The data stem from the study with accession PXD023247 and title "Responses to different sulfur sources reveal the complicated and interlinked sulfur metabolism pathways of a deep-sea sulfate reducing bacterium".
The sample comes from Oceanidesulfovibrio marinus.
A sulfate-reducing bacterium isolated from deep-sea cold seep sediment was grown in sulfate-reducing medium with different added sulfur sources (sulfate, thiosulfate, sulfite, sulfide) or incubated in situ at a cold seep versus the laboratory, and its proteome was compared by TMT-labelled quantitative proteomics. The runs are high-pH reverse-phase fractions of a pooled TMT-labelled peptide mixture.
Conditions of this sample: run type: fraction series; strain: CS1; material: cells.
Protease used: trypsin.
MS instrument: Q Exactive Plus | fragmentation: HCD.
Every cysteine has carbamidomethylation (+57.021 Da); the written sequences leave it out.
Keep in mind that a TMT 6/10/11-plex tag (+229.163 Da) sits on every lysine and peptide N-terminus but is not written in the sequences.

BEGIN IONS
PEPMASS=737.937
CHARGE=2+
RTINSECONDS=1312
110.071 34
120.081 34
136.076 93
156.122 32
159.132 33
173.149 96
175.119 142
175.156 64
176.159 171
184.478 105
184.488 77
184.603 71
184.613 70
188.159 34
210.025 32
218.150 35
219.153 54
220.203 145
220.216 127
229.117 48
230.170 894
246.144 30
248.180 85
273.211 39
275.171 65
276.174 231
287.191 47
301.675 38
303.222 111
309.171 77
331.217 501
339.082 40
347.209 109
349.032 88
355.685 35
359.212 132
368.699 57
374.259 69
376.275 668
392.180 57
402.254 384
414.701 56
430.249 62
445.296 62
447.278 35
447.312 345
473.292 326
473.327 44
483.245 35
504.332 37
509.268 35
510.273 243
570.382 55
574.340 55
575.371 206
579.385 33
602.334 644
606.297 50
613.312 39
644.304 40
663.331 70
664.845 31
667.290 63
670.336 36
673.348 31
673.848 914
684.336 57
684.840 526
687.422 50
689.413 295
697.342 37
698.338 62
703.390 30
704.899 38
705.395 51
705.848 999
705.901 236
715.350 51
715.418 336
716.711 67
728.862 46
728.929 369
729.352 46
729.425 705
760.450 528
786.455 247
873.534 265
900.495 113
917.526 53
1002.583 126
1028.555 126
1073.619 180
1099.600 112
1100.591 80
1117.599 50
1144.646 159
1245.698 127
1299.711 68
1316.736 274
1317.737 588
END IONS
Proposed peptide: TAAEIANQAK 0.99
Mods: only the fixed ones | Calculated mass: 1473.8557 Da | Backbone bonds with an ion: 9 of 9 | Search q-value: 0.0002 | Measured neutral mass: 1473.859 Da | Order taken from the database: none
Assignments:
| m/z | ion |
|---|---|
| 230.17 | intact tag |
| 303.22 | a1 |
| 331.22 | b1 |
| 374.26 | a2 |
| 376.28 | y1 |
| 402.25 | b2 |
| 445.30 | a3 |
| 447.31 | y2 |
| 473.29 | b3 |
| 574.34 | a4 |
| 575.37 | y3 |
| 602.33 | b4 |
| 687.42 | a5 |
| 689.41 | y4 |
| 715.42 | b5 |
| 728.93 | p-H2O^2+ |
| 729.43 | p-NH3^2+ |
| 760.45 | y5 |
| 786.46 | b6 |
| 873.53 | y6 |
| 900.50 | b7 |
| 1002.58 | y7 |
| 1028.56 | b8 |
| 1073.62 | y8 |
| 1099.60 | b9 |
| 1144.65 | y9 |